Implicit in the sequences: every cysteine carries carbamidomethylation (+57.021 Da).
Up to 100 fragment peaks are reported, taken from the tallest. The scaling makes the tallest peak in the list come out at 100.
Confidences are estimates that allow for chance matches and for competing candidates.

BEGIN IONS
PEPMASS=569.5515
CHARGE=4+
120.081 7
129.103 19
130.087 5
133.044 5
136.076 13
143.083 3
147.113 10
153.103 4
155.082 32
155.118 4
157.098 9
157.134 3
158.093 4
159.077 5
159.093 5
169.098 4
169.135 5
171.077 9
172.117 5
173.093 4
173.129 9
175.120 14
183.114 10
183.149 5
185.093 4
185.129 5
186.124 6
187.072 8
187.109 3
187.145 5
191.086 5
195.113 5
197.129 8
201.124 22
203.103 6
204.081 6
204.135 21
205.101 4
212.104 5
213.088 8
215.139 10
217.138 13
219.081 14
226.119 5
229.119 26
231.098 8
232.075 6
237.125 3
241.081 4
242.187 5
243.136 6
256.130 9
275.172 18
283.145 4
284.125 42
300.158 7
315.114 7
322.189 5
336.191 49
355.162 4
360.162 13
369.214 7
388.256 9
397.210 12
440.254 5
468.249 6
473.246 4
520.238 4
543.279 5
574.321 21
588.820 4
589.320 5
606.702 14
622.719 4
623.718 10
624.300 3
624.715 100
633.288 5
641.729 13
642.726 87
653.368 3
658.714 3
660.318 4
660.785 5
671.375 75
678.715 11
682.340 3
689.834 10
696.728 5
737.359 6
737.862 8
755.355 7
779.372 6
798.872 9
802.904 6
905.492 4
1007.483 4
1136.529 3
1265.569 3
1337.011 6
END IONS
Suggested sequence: IDMLKKTEEACATLPGELAGK, probability 0.99
Elemental formula: C97H167N25O33S2; Calculated mass: 2274.1600 Da; Share of listed intensity explained: 38%; Cleavages seen: 10 of 20; Taxon: Mytilus galloprovincialis
Peak annotations:
  147.113 y1
  204.135 y2
  275.172 y3
  388.256 y4
  574.321 y6
  671.375 y7
  336.191 y7 2+
  229.119 b2
  360.162 b3
  473.246 b4
  660.318 b11 2+
  802.904 b14 2+
  129.103 y1-H2O
  130.087 y1-NH3
  186.124 y2-H2O
  187.109 y2-NH3
  653.368 y7-H2O
  737.359 b13-H2O 2+
  201.124 a2
  284.125 int(PGE)
  300.158 int(GEL)
  369.214 int(TLPG)
  397.210 int(LPGE)
  468.249 int(PGELA)
  133.044 Imm-C(cam)
  737.862 b13-H2O 2+ iso1

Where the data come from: Species: Mytilus galloprovincialis. Sample conditions: material: digestive gland. Protein cleavage by trypsin. For these measurements the instrument was LTQ Orbitrap Velos.